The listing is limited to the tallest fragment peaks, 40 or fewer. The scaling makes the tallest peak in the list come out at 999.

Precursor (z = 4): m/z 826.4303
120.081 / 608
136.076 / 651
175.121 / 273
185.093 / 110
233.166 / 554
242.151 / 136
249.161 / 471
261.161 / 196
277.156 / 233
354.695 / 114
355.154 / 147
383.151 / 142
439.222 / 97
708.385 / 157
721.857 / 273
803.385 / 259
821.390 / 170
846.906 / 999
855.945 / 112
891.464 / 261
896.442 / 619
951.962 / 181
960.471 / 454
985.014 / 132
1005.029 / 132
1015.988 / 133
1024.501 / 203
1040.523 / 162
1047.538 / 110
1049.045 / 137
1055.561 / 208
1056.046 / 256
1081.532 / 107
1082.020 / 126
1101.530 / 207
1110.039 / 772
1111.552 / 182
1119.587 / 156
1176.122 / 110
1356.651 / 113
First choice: YLTTADSSLLQTNIALQLMEKSQK(cam)EYEK
How sure: less likely
Other contenders: YLTTADSSLLQTNIALQLMEK(cam)SQKEYEK (less likely)
These differ only in where the modification sits.
Neutral mass: 3301.692 Da
Fragment assignments, assuming the first: 136.076 is immonium Y; 249.161 is a2; 891.464 is y14(2+); 277.156 is b2; 1055.561 is y17(2+); 1119.587 is y18(2+); 1005.029 is y16(2+); 1356.651 is y10; 855.945 is y13(2+); 1047.538 is b10-H2O; 1176.122 is y19(2+); 439.222 is y3

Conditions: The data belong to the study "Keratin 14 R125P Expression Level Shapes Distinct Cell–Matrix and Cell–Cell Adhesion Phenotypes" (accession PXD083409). The biological source of the sample is Homo sapiens. Sample details: material: integrin adhesion complexes from keratinocytes; time: 72 h culture; extract: DTBP-crosslinked integrin adhesion complex isolation, in-gel trypsin digestion. Proteins were digested with trypsin. The mass spectrometer was Q Exactive HF.